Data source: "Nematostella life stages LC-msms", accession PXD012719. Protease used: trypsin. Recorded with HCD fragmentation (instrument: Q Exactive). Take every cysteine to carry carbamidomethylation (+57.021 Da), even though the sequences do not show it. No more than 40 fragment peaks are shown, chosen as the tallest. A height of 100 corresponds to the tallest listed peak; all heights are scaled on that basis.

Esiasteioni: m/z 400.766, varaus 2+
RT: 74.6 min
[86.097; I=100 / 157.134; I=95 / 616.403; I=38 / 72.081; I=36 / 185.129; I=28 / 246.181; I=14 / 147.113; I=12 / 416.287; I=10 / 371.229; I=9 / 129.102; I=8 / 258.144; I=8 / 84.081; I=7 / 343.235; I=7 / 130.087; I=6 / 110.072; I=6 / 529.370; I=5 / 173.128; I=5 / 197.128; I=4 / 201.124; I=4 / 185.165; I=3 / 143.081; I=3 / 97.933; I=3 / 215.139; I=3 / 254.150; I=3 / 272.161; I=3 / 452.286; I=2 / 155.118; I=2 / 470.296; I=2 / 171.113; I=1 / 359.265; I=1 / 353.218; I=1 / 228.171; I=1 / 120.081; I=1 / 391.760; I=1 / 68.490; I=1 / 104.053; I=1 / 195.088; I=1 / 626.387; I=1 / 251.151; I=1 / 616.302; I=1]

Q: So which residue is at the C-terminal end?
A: It is lysine (K).

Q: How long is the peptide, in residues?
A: The peptide has 8 residues.

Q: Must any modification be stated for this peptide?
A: Nope.

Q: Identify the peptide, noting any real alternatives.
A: ALSLGLVK (confidence 99%)

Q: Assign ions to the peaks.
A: 147.113 (y1), 246.181 (y2), 359.265 (y3), 416.287 (y4), 529.370 (y5), 616.403 (y6), 185.129 (b2), 272.161 (b3), 129.102 (y1-H2O), 130.087 (y1-NH3), 228.171 (y2-H2O), 254.150 (b3-H2O), 157.134 (a2), 391.760 (parent-H2O++), 171.113 (int. LG), 173.128 (int. LS-CO), 201.124 (int. LS), 258.144 (int. SLG), 371.229 (int. LSLG), 72.081 (imm(V)), 84.081 (imm(K-NH3)), 86.097 (imm(L/I))